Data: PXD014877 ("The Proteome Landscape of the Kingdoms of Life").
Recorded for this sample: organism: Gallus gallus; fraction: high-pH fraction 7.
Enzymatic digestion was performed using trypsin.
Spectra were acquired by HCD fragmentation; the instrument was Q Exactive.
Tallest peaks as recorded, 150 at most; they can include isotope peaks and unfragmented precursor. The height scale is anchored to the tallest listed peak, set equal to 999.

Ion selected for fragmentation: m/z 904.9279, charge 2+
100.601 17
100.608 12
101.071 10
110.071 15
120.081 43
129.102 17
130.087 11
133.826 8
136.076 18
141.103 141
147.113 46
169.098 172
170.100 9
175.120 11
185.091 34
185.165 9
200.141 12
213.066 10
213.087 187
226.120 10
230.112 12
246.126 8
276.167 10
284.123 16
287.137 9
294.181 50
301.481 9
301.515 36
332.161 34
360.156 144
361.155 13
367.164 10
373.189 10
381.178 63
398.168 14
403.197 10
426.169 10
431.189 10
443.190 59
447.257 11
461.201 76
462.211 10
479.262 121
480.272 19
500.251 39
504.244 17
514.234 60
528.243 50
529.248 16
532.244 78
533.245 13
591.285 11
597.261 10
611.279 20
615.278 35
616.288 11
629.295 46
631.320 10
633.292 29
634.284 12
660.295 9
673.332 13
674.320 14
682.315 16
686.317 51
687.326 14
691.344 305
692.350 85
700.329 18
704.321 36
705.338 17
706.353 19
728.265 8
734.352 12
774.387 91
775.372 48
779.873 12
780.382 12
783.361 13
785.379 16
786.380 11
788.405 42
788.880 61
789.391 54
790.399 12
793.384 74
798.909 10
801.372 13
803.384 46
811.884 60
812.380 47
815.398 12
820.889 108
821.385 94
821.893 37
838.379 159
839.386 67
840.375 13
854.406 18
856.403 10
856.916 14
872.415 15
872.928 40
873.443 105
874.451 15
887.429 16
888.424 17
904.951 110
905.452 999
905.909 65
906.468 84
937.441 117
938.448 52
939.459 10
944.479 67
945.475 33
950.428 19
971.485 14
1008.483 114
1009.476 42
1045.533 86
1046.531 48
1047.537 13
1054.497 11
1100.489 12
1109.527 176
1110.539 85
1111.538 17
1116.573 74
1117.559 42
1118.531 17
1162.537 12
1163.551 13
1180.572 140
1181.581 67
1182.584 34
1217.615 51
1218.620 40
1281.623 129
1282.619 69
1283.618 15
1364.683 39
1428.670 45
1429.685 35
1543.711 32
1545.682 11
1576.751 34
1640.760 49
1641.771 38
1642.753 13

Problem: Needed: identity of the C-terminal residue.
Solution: K (lysine).

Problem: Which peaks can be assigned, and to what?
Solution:
y1: 147.113
y2: 294.181
y4: 479.262
y6: 691.344
y7: 838.379
y8: 937.441
y9: 1008.483
y10: 1109.527
y11: 1180.572
y12: 1281.623
y13: 1428.670
y14: 1543.711
y15: 1640.760
y15++: 820.889
y16++: 856.403
b2: 169.098
b4: 381.178
b5: 528.243
b6: 629.295
b7: 700.329
b8: 801.372
b9: 872.415
b10: 971.485
b11: 1118.531
y1-H2O: 129.102
y1-NH3: 130.087
y6-H2O: 673.332
y6-NH3: 674.320
y8-CH4SO: 873.443
y9-CH4SO: 944.479
y10-CH4SO: 1045.533
y11-CH4SO: 1116.573
y11-NH3: 1163.551
y12-CH4SO: 1217.615
y13-CH4SO: 1364.683
y15-H2O++: 811.884
b6-H2O: 611.279
b7-H2O: 682.315
b8-H2O: 783.361
b9-H2O: 854.406
a2: 141.103
a5: 500.251
precursor-CH4SO++: 872.928
internal PD-CO: 185.091
internal PD: 213.087
internal APD: 284.123
internal PDF: 360.156
internal PDGQ: 398.168
internal PDFT: 461.201
internal PDFTA: 532.244
internal PDFTAT: 633.292
imm Q: 101.071
imm F: 120.081
b2 13C: 170.100
b5 13C: 529.248
internal PDFTA 13C: 533.245
y6 13C: 692.350
y15-H2O++ 13C: 812.380
y15++ 13C: 821.385
y15++ 13C2: 821.893
y7 13C: 839.386
y8-CH4SO 13C: 874.451
y8 13C: 938.448
y8 13C2: 939.459
y9-CH4SO 13C: 945.475
y10-CH4SO 13C: 1046.531
y10-CH4SO 13C2: 1047.537
y10 13C: 1110.539
y10 13C2: 1111.538
y11 13C: 1181.581
y11 13C2: 1182.584
y12-CH4SO 13C: 1218.620
y12 13C: 1282.619
y12 13C2: 1283.618
y13 13C: 1429.685
y15 13C: 1641.771

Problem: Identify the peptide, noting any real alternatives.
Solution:
1. PAPDFTATAVM(ox)PDGQFK (0.99)

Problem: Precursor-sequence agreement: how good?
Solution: We calculate m/z 904.9298, so the error is -2.1 ppm.